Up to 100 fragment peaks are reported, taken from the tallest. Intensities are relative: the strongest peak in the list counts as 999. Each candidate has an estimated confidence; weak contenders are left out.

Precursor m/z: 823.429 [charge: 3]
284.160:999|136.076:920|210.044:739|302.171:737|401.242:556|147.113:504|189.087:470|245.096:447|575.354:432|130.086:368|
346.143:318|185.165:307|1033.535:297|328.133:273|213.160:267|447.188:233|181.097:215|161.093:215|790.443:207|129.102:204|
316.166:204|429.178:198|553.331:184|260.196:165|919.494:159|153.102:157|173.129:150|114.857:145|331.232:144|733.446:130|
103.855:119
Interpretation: TSIVIGLPM[+15.9949]TTAAYNETNPFAIK, 90%
Modified residues: oxidation on M9
Calculated monoisotopic mass: 2467.2669 Da
Share of listed intensity explained: 82%
Backbone bonds with an ion: 10 of 22
Protein match: Putative PemK-like protein (pemK, Q7WWW1)
Location: 44-66
Observed mass: 2467.265 Da
Stretches of unproven order: T1-S2, I5-Y14, T17-N18, P19-F20
Annotation: y1-H2O = 129.10, y1-NH3 = 130.09, imm Y = 136.08, y1 = 147.11, a2 = 161.09, int(IV-CO) = 185.17, b2 = 189.09, int(IV) = 213.16, int(PM[+15.9949]) = 245.10, y2 = 260.20, b3-H2O = 284.16, b3 = 302.17, int(PFA) = 316.17, int(PM[+15.9949]T-H2O) = 328.13, y3 = 331.23, int(PM[+15.9949]T) = 346.14, b4 = 401.24, int(PM[+15.9949]TT) = 447.19, b6-H2O = 553.33, y5 = 575.35, y7 = 790.44, y8 = 919.49, y9 = 1033.54

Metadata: Species sampled: Cupriavidus necator H16. Experimental condition: strain: Re2058/pCB113 (derived from H16); material: promoter pull-down eluate from crude protein extract; medium: mineral salts medium with canola oil and urea; treatment: promoter DNA pull-down. The proteins were cleaved with trypsin. Instrument | Q Exactive HF. Processing: isotope clusters collapsed and converted to charge 1; other peaks left as measured.